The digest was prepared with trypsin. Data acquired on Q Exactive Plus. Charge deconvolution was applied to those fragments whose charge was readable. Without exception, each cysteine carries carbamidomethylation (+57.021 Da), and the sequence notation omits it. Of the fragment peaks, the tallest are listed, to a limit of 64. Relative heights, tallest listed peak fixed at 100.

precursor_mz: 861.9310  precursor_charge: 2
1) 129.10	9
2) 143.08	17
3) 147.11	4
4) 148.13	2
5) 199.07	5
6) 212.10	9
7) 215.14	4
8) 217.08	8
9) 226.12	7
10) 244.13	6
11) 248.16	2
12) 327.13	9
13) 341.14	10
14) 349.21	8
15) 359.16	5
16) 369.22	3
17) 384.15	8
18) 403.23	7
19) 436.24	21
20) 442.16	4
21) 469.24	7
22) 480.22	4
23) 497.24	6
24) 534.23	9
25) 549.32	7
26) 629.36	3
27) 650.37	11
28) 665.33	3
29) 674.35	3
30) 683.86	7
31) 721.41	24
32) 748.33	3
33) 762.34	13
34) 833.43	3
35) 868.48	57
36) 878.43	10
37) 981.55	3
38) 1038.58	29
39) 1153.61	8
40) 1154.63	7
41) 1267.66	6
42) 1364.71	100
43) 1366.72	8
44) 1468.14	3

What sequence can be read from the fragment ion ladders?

The precursor ion (m/z 861.9310, charge 2+) has a neutral mass of 1721.847 Da.

y series (read from the C-terminus; start 19.018, water plus a proton):
y1 147.11: +128.09 = K
y2 248.16: +101.05 = T
y3 349.21: +101.05 = T
y4 436.24: +87.03 = S
y5 549.32: +113.08 = L/I
y6 650.37: +101.05 = T
y7 721.41: +71.04 = A
y8 868.48: +147.07 = F
y9 981.55: +113.07 = L/I
y10 1038.58: +57.03 = G
y11 1153.61: +115.03 = D
y12 1267.66: +114.05 = N
y13 1364.71: +97.05 = P
What remains between the final y ion and the whole peptide (MH+)? 358.14 = a gap, not read here

The b ladder begins at 1.007 (a proton) and is read from the N-terminus:
b2 143.08: +142.07 = perhaps A + A
b3 244.13: +101.05 = T
b4 359.16: +115.03 = D

Partial sequence: [gap 142.07]TDPNDGLFATLSTTK. L = Leu or Ile.

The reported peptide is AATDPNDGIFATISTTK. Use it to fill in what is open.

AA accounts for the 142.07 gap (calc. 142.074).
Whole peptide: calculated 1721.847 Da, measured 1721.847.

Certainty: 99%
Assignments: y1 147.11; y2 248.16; y3 349.21; y4 436.24; y5 549.32; y6 650.37; y7 721.41; y8 868.48; y9 981.55; y10 1038.58; y11 1153.61; y12 1267.66; y13 1364.71; b2 143.08; b3 244.13; b4 359.16; y1-18 129.10; y13-17^2 674.35; b3-18 226.12; b4-18 341.14; TD-18 internal 199.07; PN internal 212.10; TI internal 215.14; TD internal 217.08; DPN internal 327.13; PNDG internal 384.15; DPND internal 442.16; PNDGI internal 497.24